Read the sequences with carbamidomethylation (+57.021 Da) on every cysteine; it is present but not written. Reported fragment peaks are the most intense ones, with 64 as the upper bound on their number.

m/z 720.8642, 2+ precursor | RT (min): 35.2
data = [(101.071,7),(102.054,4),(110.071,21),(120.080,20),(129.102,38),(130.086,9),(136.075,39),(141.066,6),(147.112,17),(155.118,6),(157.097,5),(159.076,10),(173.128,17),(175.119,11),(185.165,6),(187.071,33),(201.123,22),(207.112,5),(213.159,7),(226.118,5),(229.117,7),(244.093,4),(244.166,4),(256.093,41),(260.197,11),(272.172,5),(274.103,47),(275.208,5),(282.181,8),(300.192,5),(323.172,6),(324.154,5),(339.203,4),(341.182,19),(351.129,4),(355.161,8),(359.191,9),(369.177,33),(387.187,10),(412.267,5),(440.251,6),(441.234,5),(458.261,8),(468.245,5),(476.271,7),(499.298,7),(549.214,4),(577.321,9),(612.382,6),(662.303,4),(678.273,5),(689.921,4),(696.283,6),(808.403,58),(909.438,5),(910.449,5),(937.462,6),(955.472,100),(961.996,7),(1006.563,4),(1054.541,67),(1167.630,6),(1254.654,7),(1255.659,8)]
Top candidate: GESIVFSGSTSEIK
Estimated probability: 0.99
Alternative assignments: none
Theoretical neutral mass: 1439.7144 Da; Precursor error: -0.4 ppm; Matched intensity: 71%; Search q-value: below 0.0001; Measured neutral mass: 1439.714 Da; Residues whose order the peaks leave open: G1-E2, S7-S9, S11-E12
Annotation: 102.054 (Imm-E), 120.080 (Imm-F), 129.102 (y1-H2O), 130.086 (y1-NH3), 147.112 (y1), 159.076 (a2), 173.128 (int SI-CO), 185.165 (int IV-CO), 187.071 (b2), 201.123 (int SI), 213.159 (int IV), 256.093 (b3-H2O), 260.197 (y2), 274.103 (b3), 282.181 (int SIV-H2O), 300.192 (int SIV), 359.191 (a4), 369.177 (b4-H2O), 387.187 (b4), 458.261 (y4-H2O), 468.245 (b5-H2O), 476.271 (y4), 577.321 (y5), 808.403 (y8), 937.462 (y9-H2O), 955.472 (y9), 1054.541 (y10), 1167.630 (y11), 1254.654 (y12), 1255.659 (y12 isotope)

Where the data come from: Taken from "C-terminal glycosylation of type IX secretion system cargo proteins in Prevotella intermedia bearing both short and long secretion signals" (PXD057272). Derived from Prevotella intermedia ATCC 25611 = DSM 20706. Sample conditions: strain: ATCC 25611; medium: brain-heart infusion and tryptic soy broth with hemin, vitamin K and cysteine; time: 24 h growth. The protease used was trypsin. Measurements were performed with Orbitrap Fusion Lumos as the instrument.